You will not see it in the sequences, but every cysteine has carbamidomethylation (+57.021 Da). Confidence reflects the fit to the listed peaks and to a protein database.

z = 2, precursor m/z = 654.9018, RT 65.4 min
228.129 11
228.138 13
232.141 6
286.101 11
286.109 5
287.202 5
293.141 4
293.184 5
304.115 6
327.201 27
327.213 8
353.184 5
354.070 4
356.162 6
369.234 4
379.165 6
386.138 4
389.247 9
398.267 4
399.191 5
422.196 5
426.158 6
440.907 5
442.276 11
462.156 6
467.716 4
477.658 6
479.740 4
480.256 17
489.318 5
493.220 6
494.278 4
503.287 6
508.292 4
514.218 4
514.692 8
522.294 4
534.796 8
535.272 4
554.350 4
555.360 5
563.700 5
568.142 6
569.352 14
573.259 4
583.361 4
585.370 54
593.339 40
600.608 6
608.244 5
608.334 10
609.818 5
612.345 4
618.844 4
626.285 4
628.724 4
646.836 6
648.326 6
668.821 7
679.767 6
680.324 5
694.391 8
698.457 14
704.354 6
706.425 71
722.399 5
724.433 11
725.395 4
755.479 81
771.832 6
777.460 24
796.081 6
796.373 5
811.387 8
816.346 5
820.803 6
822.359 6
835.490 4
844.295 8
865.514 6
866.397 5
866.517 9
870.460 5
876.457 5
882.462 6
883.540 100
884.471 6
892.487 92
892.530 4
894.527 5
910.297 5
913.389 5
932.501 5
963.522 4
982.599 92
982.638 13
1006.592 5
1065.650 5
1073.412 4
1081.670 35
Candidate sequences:
1) VQVVQGLPVTLR (very high, 99%)
Elemental formula: C59H105N17O16 | Calculated mass: 1307.7925 Da | Mass error: -2.7 ppm | Intensity explained: 49% | Backbone bonds with an ion: 7 of 11 | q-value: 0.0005 | Precursor neutral mass: 1307.789 Da
Peak annotations:
y(8): 883.540
y(9): 982.599
y(7): 755.479
b(7)-H2O: 706.425
y(5): 585.370
b(6)-H2O: 593.339
y(10): 1081.670
b(3): 327.201
y(6): 698.457
b(2): 228.138
y(8)++: 442.276
b(7): 724.433
y(3): 389.247
y(8)-NH3: 866.517
y(8)-H2O: 865.514
y(7)-H2O++: 369.234

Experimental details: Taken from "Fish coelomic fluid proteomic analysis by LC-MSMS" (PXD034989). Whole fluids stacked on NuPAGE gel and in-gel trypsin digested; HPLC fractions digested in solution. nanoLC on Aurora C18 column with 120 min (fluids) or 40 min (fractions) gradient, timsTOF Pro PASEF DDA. Peptides were generated by digestion with trypsin. Mass spectrometer: timsTOF Pro.